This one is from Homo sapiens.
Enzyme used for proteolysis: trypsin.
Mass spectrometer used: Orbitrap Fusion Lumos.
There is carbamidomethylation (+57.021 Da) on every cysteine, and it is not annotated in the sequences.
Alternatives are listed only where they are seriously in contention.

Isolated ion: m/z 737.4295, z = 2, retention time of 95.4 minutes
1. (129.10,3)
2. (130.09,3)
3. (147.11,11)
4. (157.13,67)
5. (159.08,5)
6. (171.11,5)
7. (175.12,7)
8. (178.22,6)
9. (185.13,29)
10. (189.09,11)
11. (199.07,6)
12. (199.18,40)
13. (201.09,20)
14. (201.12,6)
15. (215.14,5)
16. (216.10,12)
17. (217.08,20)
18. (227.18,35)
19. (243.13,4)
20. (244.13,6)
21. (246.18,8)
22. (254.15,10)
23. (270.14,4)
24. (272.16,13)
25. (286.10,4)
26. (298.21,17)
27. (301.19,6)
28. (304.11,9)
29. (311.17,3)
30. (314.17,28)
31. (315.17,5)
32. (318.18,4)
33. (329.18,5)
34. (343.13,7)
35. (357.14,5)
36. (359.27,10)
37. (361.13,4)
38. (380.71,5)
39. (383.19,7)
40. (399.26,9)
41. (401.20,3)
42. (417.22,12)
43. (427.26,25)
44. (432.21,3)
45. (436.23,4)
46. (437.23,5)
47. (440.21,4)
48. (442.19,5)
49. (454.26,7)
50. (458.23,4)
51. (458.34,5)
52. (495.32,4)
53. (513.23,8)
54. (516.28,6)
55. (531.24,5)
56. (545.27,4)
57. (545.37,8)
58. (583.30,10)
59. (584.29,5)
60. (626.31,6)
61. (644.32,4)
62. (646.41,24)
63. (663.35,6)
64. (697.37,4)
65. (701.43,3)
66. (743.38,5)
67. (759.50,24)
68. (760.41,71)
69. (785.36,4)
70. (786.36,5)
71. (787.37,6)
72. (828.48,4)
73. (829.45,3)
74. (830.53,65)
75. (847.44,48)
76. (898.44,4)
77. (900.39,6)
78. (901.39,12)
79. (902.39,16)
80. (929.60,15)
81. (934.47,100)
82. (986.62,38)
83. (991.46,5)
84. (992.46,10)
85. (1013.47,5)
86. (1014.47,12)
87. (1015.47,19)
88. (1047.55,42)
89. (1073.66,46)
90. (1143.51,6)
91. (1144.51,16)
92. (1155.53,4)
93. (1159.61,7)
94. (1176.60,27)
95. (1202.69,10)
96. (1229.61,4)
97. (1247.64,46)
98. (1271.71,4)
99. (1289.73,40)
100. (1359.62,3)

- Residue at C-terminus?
  Lysine (K).

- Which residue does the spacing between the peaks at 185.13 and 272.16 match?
  The interval measures 87.03 and matches serine (S), residue mass 87.03.

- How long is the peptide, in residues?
  Number of residues: 15.

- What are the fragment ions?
  147.11 -> y1 | 246.18 -> y2 | 359.27 -> y3 | 458.34 -> y4 | 545.37 -> y5 | 646.41 -> y6 | 759.50 -> y7 | 830.53 -> y8 | 929.60 -> y9 | 986.62 -> y10 | 1073.66 -> y11 | 1202.69 -> y12 | 1289.73 -> y13 | 185.13 -> b2 | 272.16 -> b3 | 401.20 -> b4 | 644.32 -> b7 | 129.10 -> y1-H2O | 130.09 -> y1-NH3 | 1271.71 -> y13-H2O | 254.15 -> b3-H2O | 383.19 -> b4-H2O | 626.31 -> b7-H2O | 157.13 -> a2 | 244.13 -> int SGV | 286.10 -> int SES-H2O | 304.11 -> int SES | 361.13 -> int SESG | 399.26 -> int SVLV

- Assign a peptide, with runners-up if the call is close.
  AISESGVALTSVLVK
Probability correct: 99%
Probably co-isolated: TGGLEIDSDFGGFR [z=2] - 159.08 -> b2 | 175.12 -> y1 | 216.10 -> b3 | 329.18 -> b4 | 436.23 -> y4 | 583.30 -> y5 | 785.36 -> y7 | 900.39 -> y8 | 1013.47 -> y9